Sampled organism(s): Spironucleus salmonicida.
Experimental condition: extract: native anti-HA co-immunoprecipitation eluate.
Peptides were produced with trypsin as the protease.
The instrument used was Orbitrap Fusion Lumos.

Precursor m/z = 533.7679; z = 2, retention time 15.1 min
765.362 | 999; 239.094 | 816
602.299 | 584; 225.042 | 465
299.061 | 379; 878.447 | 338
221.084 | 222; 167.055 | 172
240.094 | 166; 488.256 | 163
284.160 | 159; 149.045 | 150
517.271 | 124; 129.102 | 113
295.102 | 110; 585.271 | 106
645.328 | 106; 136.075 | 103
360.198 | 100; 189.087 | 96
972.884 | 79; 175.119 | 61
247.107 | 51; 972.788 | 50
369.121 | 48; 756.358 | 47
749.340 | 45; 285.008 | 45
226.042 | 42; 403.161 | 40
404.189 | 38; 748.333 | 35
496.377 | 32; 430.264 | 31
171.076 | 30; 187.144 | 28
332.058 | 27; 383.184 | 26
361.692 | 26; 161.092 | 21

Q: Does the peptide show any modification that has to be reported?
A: Modifications to report: none.

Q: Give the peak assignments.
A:
175.12 y1 +R
360.20 y3 +AN
488.26 y4 +Q
602.30 y5 +N
765.36 y6 +Y
383.18 y6^2
878.45 y7 +I
189.09 b2 +ST
585.27 y5-NH3
748.33 y6-NH3
171.08 b2-H2O
284.16 b3-H2O
161.09 a2
136.08 immonium Y

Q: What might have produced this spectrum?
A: STIYNQANR
Match probability: 99%
Alternative assignments: none in contention

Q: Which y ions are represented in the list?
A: y1, y3, y4, y5, y6 and y7.

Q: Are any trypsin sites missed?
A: No site was missed.

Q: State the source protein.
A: Intraflagellar transport protein 140 (SS50377_13118, V6LQJ6), residues 1041 to 1049.

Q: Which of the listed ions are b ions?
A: b2.